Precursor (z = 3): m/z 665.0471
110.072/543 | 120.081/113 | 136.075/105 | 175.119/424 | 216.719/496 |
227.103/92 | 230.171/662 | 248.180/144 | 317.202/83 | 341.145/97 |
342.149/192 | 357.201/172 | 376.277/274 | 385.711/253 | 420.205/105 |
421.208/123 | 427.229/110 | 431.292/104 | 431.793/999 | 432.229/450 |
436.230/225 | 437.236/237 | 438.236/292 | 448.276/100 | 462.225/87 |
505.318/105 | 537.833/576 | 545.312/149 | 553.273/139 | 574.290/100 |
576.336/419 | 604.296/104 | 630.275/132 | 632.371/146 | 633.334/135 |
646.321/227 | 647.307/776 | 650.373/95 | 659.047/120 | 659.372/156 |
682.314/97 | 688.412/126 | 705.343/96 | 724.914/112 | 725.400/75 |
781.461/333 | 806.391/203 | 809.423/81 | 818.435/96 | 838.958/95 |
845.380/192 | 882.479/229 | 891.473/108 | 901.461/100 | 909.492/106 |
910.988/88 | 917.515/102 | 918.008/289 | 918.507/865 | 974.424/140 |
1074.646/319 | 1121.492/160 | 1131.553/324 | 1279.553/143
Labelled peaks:
- tag ion, 230.171
- b1, 317.202
- y1, 376.277
- y3^2, 431.793
- b2, 432.229
- y2, 505.318
- y5^2, 537.833
- b3, 545.312
- parent-H2O^3, 659.047
- parent-NH3^3, 659.372
- b4, 705.343
- y8^2, 724.914
- y9^2, 781.461
- b5, 806.391
- b10^2, 809.423
- y10^2, 838.958
- b6-H2O, 901.461
- y5, 1074.646
- b8, 1131.553
Assignment: [+229.1629]-SDIC[+57.0215]TLPDK[+229.1629]EK[+229.1629] (99%)
Calculated mass: 1992.1170 Da | Matched intensity: 37% | Cleavages seen: 9 of 10 | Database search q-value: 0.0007 | Protein: Albumin (Alb, P02770) | Species: Rattus norvegicus | Cleavage: one end was not made by the enzyme

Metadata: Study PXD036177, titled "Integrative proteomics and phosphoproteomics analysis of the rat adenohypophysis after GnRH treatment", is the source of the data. Sample species: Rattus norvegicus. Sample details: material: adenohypophysis; multiplexed conditions: negative control and GnRH (gonadorelin) treated. The enzyme used for digestion was trypsin. The peptide ions were fragmented by HCD; the mass spectrometer was Q Exactive HF.